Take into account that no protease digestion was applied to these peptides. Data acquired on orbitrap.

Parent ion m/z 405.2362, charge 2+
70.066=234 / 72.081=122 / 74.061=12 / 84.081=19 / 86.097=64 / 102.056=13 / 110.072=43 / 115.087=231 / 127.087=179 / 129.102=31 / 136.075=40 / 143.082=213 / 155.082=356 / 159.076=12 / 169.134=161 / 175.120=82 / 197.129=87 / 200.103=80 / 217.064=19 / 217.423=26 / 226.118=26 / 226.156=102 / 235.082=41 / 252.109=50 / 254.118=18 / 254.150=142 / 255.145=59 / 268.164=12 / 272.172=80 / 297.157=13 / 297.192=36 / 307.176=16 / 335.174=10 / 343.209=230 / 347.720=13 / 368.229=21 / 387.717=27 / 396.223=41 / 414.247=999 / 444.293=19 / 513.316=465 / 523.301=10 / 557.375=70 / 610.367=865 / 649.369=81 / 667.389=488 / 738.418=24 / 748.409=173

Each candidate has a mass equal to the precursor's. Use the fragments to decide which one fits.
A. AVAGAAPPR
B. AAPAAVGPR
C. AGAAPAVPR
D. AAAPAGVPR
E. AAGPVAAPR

The answer is E. b and y ions matched to peaks: 3 for A, 5 for B, 5 for C, 5 for D and 11 for E.

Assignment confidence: 0.99
Marked peaks: 175.120 [y1]; 272.172 [y2]; 343.209 [y3]; 414.247 [y4]; 513.316 [y5]; 610.367 [y6]; 667.389 [y7]; 143.082 [b2]; 200.103 [b3]; 297.157 [b4]; 396.223 [b5]; 255.145 [y2-NH3]; 115.087 [a2]; 368.229 [a5]; 127.087 [int GP-CO]; 155.082 [int GP]; 169.134 [int PV-CO]; 197.129 [int PV]; 226.118 [int AGP]; 254.150 [int GPV]; 268.164 [int PVA]; 70.066 [immonium P]; 72.081 [immonium V]